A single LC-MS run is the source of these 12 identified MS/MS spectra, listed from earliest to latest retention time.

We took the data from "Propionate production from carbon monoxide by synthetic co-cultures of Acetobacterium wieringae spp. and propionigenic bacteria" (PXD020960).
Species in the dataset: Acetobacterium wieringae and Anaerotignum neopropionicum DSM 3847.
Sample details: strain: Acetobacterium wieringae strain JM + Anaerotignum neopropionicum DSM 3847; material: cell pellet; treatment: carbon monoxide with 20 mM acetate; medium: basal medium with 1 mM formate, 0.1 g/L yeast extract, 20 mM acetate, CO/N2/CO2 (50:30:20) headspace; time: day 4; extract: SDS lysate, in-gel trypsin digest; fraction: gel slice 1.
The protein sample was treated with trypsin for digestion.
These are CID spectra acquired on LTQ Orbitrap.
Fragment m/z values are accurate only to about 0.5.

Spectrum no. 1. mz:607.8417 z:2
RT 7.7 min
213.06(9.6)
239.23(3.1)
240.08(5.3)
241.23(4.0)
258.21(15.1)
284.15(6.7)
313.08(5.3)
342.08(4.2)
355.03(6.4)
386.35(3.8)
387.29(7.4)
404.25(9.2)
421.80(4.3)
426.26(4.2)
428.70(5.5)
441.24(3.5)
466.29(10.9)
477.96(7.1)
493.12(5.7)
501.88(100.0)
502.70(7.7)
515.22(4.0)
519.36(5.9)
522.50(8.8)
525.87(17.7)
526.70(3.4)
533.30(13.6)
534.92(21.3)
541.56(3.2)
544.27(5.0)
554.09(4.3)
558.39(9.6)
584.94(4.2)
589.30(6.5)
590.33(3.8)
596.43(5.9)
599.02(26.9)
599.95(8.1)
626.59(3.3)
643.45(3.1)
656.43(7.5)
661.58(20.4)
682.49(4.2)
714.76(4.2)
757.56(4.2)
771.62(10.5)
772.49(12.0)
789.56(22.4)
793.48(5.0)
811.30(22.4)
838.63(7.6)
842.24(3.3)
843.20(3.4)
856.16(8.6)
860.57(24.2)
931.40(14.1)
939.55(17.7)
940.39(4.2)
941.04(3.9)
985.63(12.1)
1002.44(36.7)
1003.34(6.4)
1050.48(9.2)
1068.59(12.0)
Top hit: VIAAAQKEKEQ
Probability: 0.99
Assignments: b(2) at 213.06, y(2)-H2O at 258.21, b(3) at 284.15, y(3) at 404.25, b(5) at 426.26, y(8)++ at 466.29, y(9)++ at 501.88, y(4)-H2O at 515.22, y(4) at 533.30, b(10)++ at 534.92, y(10)++ at 558.39, precursor-H2O++ at 599.02, y(5)-H2O at 643.45, y(5) at 661.58, b(7) at 682.49, y(6) at 789.56, b(8)-H2O at 793.48, b(8) at 811.30, y(7) at 860.57, y(8) at 931.40, b(9) at 939.55, b(9) isotope at 940.39, y(9) at 1002.44, y(9) isotope at 1003.34, b(10)-H2O at 1050.48, b(10) at 1068.59

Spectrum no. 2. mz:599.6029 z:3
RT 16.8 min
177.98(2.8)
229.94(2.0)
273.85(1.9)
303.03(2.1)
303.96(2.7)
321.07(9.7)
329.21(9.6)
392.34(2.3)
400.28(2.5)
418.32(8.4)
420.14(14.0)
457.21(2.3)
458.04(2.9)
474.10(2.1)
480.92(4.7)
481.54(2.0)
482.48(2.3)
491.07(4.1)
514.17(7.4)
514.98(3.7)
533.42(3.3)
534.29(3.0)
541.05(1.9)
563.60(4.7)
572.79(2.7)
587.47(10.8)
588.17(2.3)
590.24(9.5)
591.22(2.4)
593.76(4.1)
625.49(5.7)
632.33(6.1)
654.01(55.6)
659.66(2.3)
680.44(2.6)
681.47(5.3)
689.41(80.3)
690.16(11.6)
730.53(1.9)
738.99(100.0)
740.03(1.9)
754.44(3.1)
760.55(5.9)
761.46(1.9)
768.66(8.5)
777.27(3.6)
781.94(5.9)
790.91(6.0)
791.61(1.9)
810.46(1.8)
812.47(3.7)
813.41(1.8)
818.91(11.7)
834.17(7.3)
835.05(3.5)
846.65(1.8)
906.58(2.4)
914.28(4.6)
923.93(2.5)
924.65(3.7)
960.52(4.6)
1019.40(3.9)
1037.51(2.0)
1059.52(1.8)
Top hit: C[Carbamidomethyl]C[Carbamidomethyl]VAGC[Carbamidomethyl]ESIKVDEAAK
Probability: 0.99
Assignments: b(2)-H2O at 303.03, b(2) at 321.07, y(4)-H2O at 400.28, y(4) at 418.32, b(3) at 420.14, y(9)++ at 480.92, y(11)++ at 625.49, y(6) at 632.33, y(12)++ at 654.01, y(13)++ at 689.41, y(14)++ at 738.99, y(7) at 760.55, y(7) isotope at 761.46, y(15)++ at 818.91, y(9) at 960.52, b(9)-H2O at 1019.40, b(9) at 1037.51

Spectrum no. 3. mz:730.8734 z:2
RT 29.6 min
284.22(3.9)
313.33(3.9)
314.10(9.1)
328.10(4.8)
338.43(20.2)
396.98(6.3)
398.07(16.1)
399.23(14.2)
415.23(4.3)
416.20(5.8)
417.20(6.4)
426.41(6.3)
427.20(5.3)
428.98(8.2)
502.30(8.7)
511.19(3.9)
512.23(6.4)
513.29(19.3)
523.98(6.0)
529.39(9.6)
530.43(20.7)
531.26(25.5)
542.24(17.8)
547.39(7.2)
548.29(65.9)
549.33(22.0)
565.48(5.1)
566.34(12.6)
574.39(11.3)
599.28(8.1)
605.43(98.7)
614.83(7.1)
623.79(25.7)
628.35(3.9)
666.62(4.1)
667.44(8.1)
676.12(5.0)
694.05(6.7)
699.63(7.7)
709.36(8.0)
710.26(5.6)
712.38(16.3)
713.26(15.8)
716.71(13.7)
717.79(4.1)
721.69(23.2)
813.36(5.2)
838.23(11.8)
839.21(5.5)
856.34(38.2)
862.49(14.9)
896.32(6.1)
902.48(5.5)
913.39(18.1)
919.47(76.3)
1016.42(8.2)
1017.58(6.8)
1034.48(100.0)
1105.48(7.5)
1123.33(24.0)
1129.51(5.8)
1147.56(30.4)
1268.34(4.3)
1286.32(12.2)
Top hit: VDVLDGQEGPLYR
Probability: 0.99
Species: Anaerotignum neopropionicum
Assignments: b(3) at 314.10, b(4) at 427.20, y(4)-NH3 at 531.26, b(5) at 542.24, y(4) at 548.29, y(4) isotope at 549.33, y(10)++ at 574.39, b(6) at 599.28, y(5) at 605.43, y(11)-H2O++ at 614.83, y(11)++ at 623.79, b(7)-H2O at 709.36, precursor-H2O++ at 721.69, b(8) at 856.34, y(7) at 862.49, b(9)-NH3 at 896.32, y(8)-NH3 at 902.48, b(9) at 913.39, y(8) at 919.47, y(9)-H2O at 1016.42, y(9) at 1034.48, b(11)-H2O at 1105.48, y(10)-H2O at 1129.51, y(10) at 1147.56

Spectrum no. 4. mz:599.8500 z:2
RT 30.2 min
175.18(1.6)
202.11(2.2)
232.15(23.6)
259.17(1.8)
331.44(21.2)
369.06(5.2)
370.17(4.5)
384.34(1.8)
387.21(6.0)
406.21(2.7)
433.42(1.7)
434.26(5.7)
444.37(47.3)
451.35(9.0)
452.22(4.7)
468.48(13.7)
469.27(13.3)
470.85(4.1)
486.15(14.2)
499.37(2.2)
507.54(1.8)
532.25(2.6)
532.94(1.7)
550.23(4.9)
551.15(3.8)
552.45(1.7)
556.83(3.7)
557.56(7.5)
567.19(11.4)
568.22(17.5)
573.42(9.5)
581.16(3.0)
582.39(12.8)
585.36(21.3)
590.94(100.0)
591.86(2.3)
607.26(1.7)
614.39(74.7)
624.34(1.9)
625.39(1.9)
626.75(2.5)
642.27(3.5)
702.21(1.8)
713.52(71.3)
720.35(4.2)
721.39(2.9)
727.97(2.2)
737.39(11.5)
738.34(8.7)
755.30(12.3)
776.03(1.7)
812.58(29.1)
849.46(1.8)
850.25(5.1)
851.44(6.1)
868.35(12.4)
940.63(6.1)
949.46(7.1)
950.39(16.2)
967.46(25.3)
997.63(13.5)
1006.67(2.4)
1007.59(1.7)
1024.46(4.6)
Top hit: SNGQVVGLLVGR
Probability: 0.99
Assignments: y(1) at 175.18, b(2) at 202.11, y(2) at 232.15, y(3) at 331.44, b(4)-H2O at 369.06, b(4) at 387.21, y(4) at 444.37, y(9)++ at 470.85, b(5) at 486.15, y(10)++ at 499.37, y(5) at 557.56, b(6)-H2O at 567.19, b(6)-NH3 at 568.22, b(6) at 585.36, precursor-H2O++ at 590.94, y(6) at 614.39, b(7) at 642.27, y(7) at 713.52, b(8)-H2O at 737.39, b(8) at 755.30, y(8) at 812.58, b(9)-NH3 at 851.44, b(9) at 868.35, y(9) at 940.63, b(10)-H2O at 949.46, b(10) at 967.46, y(10) at 997.63, b(11)-H2O at 1006.67, b(11) at 1024.46

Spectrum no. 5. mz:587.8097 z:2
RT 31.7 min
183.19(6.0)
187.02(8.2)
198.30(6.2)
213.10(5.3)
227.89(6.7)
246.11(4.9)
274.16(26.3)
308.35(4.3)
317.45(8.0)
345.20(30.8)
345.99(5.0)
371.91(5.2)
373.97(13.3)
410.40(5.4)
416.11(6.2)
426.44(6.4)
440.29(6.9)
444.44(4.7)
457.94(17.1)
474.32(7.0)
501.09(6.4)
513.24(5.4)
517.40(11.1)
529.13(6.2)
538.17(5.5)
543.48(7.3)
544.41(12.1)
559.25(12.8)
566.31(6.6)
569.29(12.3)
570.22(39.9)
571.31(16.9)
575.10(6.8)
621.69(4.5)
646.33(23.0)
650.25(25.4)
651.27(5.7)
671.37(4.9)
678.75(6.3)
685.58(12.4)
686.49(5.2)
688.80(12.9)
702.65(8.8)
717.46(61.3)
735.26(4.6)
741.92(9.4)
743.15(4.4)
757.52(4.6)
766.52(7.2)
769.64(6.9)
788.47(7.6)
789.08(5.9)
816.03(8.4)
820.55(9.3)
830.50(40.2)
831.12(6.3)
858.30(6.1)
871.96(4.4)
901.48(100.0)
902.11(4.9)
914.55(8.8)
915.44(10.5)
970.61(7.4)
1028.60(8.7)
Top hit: SWAIAEEAGLK
Probability: 0.99
Species: Acetobacterium wieringae
Assignments: a(2) at 246.11, b(2) at 274.16, b(3) at 345.20, b(4)-H2O at 440.29, y(5) at 517.40, y(10)++ at 544.41, y(6) at 646.33, y(7) at 717.46, y(8) at 830.50, b(8) at 858.30, y(9) at 901.48, b(9) at 915.44, b(10) at 1028.60

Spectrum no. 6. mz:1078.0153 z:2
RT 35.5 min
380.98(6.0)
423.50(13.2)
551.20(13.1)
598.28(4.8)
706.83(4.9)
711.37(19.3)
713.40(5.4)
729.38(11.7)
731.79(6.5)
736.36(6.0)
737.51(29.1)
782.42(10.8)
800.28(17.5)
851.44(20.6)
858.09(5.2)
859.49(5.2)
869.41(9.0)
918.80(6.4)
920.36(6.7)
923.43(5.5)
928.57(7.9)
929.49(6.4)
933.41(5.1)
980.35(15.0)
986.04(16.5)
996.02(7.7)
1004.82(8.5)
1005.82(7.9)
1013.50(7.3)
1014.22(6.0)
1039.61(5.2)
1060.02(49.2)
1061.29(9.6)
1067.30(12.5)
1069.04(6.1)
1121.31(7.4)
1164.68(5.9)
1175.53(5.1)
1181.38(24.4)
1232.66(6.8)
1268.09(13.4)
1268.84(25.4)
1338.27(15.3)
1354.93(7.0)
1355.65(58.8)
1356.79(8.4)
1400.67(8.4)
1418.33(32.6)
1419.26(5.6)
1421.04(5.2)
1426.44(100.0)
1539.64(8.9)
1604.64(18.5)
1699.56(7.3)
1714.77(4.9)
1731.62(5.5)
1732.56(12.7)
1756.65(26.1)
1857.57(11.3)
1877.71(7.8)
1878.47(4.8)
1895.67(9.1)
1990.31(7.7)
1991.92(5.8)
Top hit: SPLTGC[Carbamidomethyl]IASSNSGGEWGAYLK
Probability: 0.99
Assignments: b(4)-H2O at 380.98, y(5) at 551.20, b(6)-H2O at 598.28, b(7)-H2O at 711.37, b(7) at 729.38, y(6) at 737.51, b(8)-H2O at 782.42, b(8) at 800.28, a(9) at 859.49, b(9)-H2O at 869.41, y(18)-H2O++ at 920.36, y(8) at 923.43, y(9) at 980.35, y(19)++ at 986.04, y(10) at 1067.30, precursor-H2O++ at 1069.04, b(12) at 1175.53, y(11) at 1181.38, b(13) at 1232.66, y(13) at 1355.65, y(13) isotope at 1356.79, b(15)-H2O at 1400.67, b(15) at 1418.33, b(15) isotope at 1419.26, y(14) at 1426.44, y(15) at 1539.64, b(16) at 1604.64, y(16) at 1699.56, b(18)-H2O at 1714.77, b(18) at 1732.56, y(17) at 1756.65, y(18) at 1857.57, b(19)-H2O at 1877.71, b(19) at 1895.67, b(20)-NH3 at 1991.92

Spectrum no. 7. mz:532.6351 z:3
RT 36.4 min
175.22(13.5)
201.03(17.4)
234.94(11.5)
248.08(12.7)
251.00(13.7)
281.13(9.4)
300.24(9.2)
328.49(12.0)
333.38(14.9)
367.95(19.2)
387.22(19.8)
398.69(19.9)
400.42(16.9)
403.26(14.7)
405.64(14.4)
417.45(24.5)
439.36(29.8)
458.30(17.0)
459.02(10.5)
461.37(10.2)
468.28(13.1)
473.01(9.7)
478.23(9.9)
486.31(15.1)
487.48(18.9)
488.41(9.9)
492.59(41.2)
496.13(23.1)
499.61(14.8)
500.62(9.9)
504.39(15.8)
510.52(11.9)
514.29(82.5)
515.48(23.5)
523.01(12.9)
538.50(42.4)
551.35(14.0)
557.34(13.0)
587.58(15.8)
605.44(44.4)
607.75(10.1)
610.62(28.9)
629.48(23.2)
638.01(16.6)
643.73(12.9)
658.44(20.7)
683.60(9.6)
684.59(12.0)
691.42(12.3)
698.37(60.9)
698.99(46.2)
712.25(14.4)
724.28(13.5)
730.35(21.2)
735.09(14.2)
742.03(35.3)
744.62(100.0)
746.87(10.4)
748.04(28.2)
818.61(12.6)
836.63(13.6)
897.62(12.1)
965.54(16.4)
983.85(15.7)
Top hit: ISGELLPGVFHVTAR
Probability: 0.98
Species: Anaerotignum neopropionicum
Assignments: y(1) at 175.22, b(2) at 201.03, b(4) at 387.22, y(9)++ at 492.59, y(11)++ at 605.44, y(13)++ at 698.37, y(6) at 730.35, y(14)++ at 742.03

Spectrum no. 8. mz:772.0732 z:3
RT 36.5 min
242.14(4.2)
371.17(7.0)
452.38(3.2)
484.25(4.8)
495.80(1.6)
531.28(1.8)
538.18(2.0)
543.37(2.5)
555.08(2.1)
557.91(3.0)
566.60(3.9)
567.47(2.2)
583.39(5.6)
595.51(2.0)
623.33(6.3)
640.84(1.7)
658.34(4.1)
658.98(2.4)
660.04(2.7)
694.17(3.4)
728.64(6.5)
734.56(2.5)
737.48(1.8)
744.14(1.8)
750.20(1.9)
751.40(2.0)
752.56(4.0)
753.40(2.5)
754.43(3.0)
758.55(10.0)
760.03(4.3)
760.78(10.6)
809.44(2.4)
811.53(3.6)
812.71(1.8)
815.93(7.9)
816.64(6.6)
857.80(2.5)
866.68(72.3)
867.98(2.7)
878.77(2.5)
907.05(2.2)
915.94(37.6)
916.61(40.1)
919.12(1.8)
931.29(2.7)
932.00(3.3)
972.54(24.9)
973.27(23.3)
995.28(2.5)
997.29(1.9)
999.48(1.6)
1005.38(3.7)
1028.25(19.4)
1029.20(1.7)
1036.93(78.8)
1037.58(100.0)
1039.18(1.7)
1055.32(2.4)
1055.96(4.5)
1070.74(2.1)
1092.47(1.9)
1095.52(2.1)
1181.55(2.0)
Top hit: LQEIVTDEAGYGQVLETAIHK
Probability: 0.99
Species: Acetobacterium wieringae
Assignments: b(2) at 242.14, b(3) at 371.17, b(4) at 484.25, b(5) at 583.39, y(12)++ at 658.34, b(14)++ at 752.56, y(14)++ at 758.55, y(7) at 811.53, y(7) isotope at 812.71, y(15)++ at 815.93, y(16)++ at 866.68, y(17)++ at 915.94, y(18)++ at 972.54, b(9) at 999.48, y(19)-H2O++ at 1028.25, y(19)++ at 1036.93, y(10) at 1095.52

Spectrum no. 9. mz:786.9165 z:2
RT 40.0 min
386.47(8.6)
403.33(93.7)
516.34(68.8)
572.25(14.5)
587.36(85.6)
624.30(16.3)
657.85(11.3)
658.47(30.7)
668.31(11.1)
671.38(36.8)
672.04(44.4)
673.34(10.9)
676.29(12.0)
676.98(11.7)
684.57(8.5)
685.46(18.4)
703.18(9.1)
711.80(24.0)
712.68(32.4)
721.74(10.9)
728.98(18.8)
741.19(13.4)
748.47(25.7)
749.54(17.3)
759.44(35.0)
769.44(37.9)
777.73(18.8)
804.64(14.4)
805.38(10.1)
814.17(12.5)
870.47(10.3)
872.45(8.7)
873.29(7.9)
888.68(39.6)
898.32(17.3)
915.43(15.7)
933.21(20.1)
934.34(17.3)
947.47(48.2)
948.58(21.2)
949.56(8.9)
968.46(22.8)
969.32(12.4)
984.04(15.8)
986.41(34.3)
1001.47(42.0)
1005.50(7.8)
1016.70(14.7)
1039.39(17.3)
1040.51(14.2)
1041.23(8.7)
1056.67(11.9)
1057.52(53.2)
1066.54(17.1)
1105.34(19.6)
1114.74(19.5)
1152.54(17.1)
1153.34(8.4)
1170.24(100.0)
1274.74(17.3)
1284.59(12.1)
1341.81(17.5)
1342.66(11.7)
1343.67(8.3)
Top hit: NLAC[Carbamidomethyl]IIETAAINNR
Probability: 0.99
Species: Acetobacterium wieringae
Assignments: y(3) at 403.33, y(4) at 516.34, b(5) at 572.25, y(5) at 587.36, y(6) at 658.47, b(6)-NH3 at 668.31, y(12)++ at 673.34, b(6) at 685.46, y(7) at 759.44, y(8)-H2O at 870.47, y(8) at 888.68, b(8) at 915.43, b(9)-H2O at 968.46, b(9)-H2O isotope at 969.32, b(9) at 986.41, y(9) at 1001.47, b(10) at 1057.52, y(10) at 1114.74, b(11)-H2O at 1152.54, y(11) at 1274.74, b(12) at 1284.59

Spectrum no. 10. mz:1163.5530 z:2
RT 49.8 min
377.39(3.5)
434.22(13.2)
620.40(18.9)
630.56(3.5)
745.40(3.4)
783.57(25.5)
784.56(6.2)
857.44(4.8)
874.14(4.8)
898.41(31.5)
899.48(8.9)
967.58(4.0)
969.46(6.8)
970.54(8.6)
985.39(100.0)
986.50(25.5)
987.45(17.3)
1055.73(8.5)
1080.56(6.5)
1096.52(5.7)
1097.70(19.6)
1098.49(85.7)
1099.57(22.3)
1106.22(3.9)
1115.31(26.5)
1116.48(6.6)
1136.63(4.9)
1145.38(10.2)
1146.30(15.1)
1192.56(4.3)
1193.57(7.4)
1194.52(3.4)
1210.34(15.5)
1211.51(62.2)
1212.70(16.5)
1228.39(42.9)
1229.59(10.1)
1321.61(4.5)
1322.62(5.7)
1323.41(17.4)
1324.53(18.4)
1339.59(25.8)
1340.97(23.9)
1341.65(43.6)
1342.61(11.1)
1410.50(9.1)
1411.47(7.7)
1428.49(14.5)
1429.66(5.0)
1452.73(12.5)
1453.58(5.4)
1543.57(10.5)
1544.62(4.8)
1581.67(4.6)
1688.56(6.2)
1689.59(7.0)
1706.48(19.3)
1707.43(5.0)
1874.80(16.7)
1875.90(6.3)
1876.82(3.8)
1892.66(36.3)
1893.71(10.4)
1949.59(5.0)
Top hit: DTGLNEDELQILSDYWGTTR
Probability: 0.99
Assignments: y(3) at 377.39, y(4) at 434.22, y(5) at 620.40, b(7) at 745.40, y(6) at 783.57, y(6) isotope at 784.56, b(8)-NH3 at 857.44, b(8) at 874.14, y(7) at 898.41, y(7) isotope at 899.48, y(8)-H2O at 967.58, b(9)-H2O at 969.46, y(16)++ or b(9)-NH3 at 970.54, y(8) at 985.39, y(8) isotope at 986.50, y(18)++ at 1055.73, y(9)-H2O at 1080.56, y(9) at 1098.49, y(9) isotope at 1099.57, y(19)++ at 1106.22, b(10) at 1115.31, b(10) isotope at 1116.48, y(10)-H2O at 1193.57, b(11)-H2O at 1210.34, y(10) at 1211.51, y(10) isotope at 1212.70, b(11) at 1228.39, b(11) isotope at 1229.59, y(11)-H2O at 1321.61, y(11)-NH3 at 1322.62, b(12)-H2O at 1323.41, b(12)-NH3 at 1324.53, y(11) at 1339.59, b(12) at 1341.65, b(12) isotope at 1342.61, b(13)-H2O at 1410.50, b(13) at 1428.49, b(13) isotope at 1429.66, y(12) at 1452.73, y(12) isotope at 1453.58, b(14) at 1543.57, b(14) isotope at 1544.62, y(13) at 1581.67, b(15)-H2O at 1688.56, b(15) at 1706.48, b(15) isotope at 1707.43, b(16)-H2O at 1874.80, b(16) at 1892.66, b(16) isotope at 1893.71, b(17) at 1949.59

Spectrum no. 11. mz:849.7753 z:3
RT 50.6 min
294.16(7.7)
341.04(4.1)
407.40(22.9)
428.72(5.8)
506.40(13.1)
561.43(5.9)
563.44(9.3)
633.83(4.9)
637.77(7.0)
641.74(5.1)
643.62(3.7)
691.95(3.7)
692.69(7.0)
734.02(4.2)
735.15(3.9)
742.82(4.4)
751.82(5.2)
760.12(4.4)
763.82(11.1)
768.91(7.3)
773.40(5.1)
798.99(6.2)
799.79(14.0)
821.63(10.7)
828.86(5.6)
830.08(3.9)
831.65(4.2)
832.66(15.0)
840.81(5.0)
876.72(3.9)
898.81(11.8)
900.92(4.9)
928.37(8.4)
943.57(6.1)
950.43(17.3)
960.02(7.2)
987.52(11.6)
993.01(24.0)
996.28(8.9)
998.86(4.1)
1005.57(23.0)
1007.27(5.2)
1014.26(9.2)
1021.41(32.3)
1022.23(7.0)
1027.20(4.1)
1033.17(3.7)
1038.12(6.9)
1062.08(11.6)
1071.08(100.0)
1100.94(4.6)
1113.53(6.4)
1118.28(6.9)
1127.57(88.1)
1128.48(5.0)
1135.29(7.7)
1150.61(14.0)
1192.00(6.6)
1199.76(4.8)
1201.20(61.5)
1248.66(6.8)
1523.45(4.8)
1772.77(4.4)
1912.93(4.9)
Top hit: TKAEMPAEAIEIIEAEEEGVIFK
Probability: 0.90
Assignments: y(2) at 294.16, y(3) at 407.40, y(4) at 506.40, b(5) at 561.43, y(5) at 563.44, b(12)-H2O++ at 633.83, b(14)++ at 763.82, b(15)++ at 799.79, y(7) at 821.63, b(17)++ at 928.37, y(8) at 950.43, b(18)++ at 993.01, y(9) or b(19)++ at 1021.41, b(20)-H2O++ at 1062.08, b(20)++ at 1071.08, b(21)++ at 1127.57, y(10) at 1150.61, b(22)++ at 1201.20

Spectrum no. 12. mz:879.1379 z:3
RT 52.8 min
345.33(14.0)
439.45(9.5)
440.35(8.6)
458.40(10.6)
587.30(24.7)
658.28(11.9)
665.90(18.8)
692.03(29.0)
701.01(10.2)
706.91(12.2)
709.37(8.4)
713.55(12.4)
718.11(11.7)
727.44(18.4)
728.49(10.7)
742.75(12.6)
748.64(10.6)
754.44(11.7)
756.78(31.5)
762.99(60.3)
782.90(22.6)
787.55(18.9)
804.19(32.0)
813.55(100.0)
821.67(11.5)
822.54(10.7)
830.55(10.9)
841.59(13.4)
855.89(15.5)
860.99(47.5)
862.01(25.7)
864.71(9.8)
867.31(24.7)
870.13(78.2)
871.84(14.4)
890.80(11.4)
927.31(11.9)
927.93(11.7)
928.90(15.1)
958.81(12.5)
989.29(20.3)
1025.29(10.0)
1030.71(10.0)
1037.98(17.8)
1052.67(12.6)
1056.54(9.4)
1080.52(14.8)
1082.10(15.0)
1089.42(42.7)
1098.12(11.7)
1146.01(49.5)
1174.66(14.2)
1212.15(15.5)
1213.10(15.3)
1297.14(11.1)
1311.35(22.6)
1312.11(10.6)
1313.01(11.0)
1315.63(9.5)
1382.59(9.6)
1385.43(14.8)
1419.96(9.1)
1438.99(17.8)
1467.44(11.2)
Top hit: SALQNATSVASSFLTTEAVVAELPTK
Probability: 0.90
Species: Anaerotignum neopropionicum
Assignments: y(3) at 345.33, y(4) at 458.40, y(5) at 587.30, y(6) at 658.28, b(18)++ at 890.80, b(21)++ at 1025.29, b(11) at 1030.71, y(10) at 1056.54, b(22)++ at 1089.42, b(23)++ at 1146.01